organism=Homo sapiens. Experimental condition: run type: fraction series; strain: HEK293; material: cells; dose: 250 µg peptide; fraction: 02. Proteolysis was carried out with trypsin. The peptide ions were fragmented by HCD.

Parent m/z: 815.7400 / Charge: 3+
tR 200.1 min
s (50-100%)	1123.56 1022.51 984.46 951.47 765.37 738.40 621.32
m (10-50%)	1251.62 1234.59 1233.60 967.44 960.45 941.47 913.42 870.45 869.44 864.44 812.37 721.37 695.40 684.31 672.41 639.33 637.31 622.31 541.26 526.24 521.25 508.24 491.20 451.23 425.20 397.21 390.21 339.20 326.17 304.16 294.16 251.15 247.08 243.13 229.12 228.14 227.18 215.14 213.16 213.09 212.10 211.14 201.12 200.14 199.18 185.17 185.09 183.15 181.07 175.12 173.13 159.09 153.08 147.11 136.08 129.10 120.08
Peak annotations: 175.12 -> y_1+ +R, 304.16 -> y_2+ +E, 451.23 -> y_3+ +F, 637.31 -> y_4+ +W, 765.37 -> y_5+ +Q, 864.44 -> y_6+ +V, 951.47 -> y_7+ +S, 1022.51 -> y_8+ +A, 1123.56 -> y_9+ +T, 1251.62 -> y_10+ +Q, 181.07 -> b_1+ +(+43.01)-H, 294.16 -> b_2+ +L, 425.20 -> b_3+ +M, 526.24 -> b_4+ +T, 639.33 -> b_5+ +L, 738.40 -> b_6+ +V, 869.44 -> b_7+ +M, 984.46 -> b_8+ +D, 541.26 -> b_9++ +P, 1233.60 -> y_10-H2O+, 1234.59 -> y_10-NH3+, 508.24 -> b_4-H2O+, 621.32 -> b_5-H2O+, 153.08 -> a_1+, 397.21 -> a_3+, 183.15 -> internal-PL-CO, 185.09 -> internal-DP-CO, 185.17 -> internal-LV-CO, 200.14 -> internal-VQ-CO, 211.14 -> internal-PL, 213.09 -> internal-DP, 213.16 -> internal-LV, 215.14 -> internal-TL, 228.14 -> internal-VQ, 247.08 -> internal-MD, 326.17 -> internal-DPL, 339.20 -> internal-PLQ, 120.08 -> imm F, 159.09 -> imm W, 870.45 -> b_7+ isotope
Top hit: (+43.01)-HLMTLVMDPLQTASVQWFER
Chance of being right: 99%
Runners-up: none close
PTMs: carbamylation on the N-terminus; Molecular formula: C109H169N29O31S2; Monoisotopic mass: 2444.1981 Da; Matched intensity: 74%; Source protein: Adenylosuccinate lyase (ADSL, P30566); Protein positions: 310-329; Protein's organism: Homo sapiens; Residues the ladder does not order: none